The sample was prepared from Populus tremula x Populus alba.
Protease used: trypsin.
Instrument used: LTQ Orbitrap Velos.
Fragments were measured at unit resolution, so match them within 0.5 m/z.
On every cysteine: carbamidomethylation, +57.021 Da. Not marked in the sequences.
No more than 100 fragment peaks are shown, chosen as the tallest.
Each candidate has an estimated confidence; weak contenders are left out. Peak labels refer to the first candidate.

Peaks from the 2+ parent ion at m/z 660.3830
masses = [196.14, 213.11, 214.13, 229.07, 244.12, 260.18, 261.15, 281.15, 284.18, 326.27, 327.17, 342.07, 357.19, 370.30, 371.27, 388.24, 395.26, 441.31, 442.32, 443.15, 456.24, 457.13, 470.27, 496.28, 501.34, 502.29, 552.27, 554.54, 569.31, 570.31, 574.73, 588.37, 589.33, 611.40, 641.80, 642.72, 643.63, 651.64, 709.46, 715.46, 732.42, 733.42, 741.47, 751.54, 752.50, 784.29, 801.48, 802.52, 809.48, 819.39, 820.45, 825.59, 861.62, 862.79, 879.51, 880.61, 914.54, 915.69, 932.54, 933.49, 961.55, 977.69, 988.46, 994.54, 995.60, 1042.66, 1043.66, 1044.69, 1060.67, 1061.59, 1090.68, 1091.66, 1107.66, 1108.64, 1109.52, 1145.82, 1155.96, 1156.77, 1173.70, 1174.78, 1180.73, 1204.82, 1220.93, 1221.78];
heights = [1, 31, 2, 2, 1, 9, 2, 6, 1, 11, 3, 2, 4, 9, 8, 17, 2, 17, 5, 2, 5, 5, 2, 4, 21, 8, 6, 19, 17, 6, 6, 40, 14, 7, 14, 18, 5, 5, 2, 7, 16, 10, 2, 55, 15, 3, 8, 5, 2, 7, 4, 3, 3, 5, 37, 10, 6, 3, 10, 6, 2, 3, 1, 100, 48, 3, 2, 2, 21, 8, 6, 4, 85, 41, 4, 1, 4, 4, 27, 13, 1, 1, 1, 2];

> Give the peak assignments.
260.18 is y2 +IK, 388.24 is y3 +Q, 501.34 is y4 +L, 588.37 is y5 +S, 751.54 is y6 +Y, 879.51 is y7 +Q, 994.54 is y8 +D, 1107.66 is y9 +I, 554.54 is y9^2+, 213.11 is b2 +VL, 326.27 is b3 +I, 441.31 is b4 +D, 569.31 is b5 +Q, 732.42 is b6 +Y, 819.39 is b7 +S, 932.54 is b8 +L, 1060.67 is b9 +Q, 1173.70 is b10 +I, 370.30 is y3-H2O, 1090.68 is y9-NH3, 552.27 is b5-NH3, 715.46 is b6-NH3, 801.48 is b7-H2O, 914.54 is b8-H2O, 1042.66 is b9-H2O, 1156.77 is b10-NH3, 442.32 is b4 isotope, 502.29 is y4 isotope, 589.33 is y5 isotope, 752.50 is y6 isotope, 820.45 is b7 isotope, 880.61 is y7 isotope, 915.69 is b8-H2O isotope, 933.49 is b8 isotope, 995.60 is y8 isotope, 1061.59 is b9 isotope, 1091.66 is y9-NH3 isotope, 1108.64 is y9 isotope, 1174.78 is b10 isotope

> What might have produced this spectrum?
{"VLIDQYSLQIK": "99%"}

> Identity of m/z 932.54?
The signal at m/z 932.54 is annotated b8: the first 8 residues (VLIDQYSL), charge 1+.

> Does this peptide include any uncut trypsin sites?
Missed sites: 0.

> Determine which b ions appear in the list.
b2, b3, b4, b5, b6, b7, b8, b9 and b10.